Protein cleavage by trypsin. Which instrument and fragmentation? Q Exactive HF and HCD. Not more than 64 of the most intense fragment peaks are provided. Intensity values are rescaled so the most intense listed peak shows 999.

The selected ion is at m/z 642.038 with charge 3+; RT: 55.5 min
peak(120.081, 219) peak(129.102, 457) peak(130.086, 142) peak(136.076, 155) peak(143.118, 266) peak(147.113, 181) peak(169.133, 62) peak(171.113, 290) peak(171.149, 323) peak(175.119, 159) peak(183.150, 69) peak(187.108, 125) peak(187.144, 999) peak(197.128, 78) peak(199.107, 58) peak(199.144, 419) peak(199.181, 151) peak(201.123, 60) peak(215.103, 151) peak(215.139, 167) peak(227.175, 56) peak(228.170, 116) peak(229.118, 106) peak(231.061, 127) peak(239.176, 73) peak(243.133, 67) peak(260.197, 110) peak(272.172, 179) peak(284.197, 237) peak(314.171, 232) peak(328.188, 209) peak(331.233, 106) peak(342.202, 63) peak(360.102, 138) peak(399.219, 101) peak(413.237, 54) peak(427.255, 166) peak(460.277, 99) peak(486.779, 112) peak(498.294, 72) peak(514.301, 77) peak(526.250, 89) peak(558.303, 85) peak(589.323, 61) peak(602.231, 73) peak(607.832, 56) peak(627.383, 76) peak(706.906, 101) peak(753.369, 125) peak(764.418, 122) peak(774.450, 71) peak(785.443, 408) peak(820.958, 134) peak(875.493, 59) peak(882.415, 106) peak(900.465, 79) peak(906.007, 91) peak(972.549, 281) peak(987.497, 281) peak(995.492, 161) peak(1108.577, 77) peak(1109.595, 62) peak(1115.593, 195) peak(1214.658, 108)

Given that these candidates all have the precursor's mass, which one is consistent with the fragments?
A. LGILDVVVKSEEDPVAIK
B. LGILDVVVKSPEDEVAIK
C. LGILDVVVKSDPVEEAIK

Which one? C, LGILDVVVKSDPVEEAIK.

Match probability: 99%
Identified fragments:
- y1-H2O, 129.10
- y1-NH3, 130.09
- a2, 143.12
- y1, 147.11
- b2, 171.11
- y2, 260.20
- b3, 284.20
- internal-DVV, 314.17
- internal-LDV, 328.19
- y3, 331.23
- internal-ILD, 342.20
- internal-DVVV, 413.24
- internal-LDVV, 427.26
- y4, 460.28
- internal-PVEEA, 526.25
- y10(2+), 558.30
- y5, 589.32
- y11(2+), 607.83
- y13(2+), 706.91
- y14(2+), 764.42
- y7, 785.44
- y15(2+), 820.96
- y8, 900.47
- y17(2+), 906.01
- y9, 987.50
- y10, 1115.59
- y11, 1214.66
Likely also present: VVLPTFILEPR (2+), giving y1 175.12, b2 199.14, y2 272.17, y4 514.30, y5 627.38, y6 774.45, y7 875.49, y8 972.55